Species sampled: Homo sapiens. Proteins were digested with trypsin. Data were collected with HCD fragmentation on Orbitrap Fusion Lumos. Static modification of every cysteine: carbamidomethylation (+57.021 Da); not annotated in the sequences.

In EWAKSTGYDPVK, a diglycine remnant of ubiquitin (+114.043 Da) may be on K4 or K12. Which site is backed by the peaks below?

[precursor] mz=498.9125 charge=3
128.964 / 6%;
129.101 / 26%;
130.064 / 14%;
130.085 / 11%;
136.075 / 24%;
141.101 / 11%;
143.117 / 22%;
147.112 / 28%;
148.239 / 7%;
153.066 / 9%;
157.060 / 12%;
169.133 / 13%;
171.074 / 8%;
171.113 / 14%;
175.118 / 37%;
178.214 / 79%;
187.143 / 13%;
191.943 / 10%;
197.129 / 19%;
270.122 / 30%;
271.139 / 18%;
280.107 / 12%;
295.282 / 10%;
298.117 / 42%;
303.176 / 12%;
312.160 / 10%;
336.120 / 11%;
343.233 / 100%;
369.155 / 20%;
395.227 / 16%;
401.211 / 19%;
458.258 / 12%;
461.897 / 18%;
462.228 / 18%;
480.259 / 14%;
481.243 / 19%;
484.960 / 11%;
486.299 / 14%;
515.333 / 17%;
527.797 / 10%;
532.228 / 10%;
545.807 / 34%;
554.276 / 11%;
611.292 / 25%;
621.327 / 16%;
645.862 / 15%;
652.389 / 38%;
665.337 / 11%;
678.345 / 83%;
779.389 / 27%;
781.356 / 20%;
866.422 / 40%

Fits K4, not K12: y_3 at 343.233, y_6 at 678.345 and y_8 at 866.422. Answer: K4 (EWAK[GG]STGYDPVK).

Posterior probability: 0.99
Identified fragments:
343.23,y_3
678.35,y_6
298.12,b_2-H2O
866.42,y_8
147.11,y_1
779.39,y_7
129.10,y_1-H2O
611.29,b_4-H2O
136.08,imm(Y)
369.16,b_3-H2O
401.21,int. AK[GG]S
621.33,y_5
458.26,y_4
336.12,int. GYD
130.09,y_1-NH3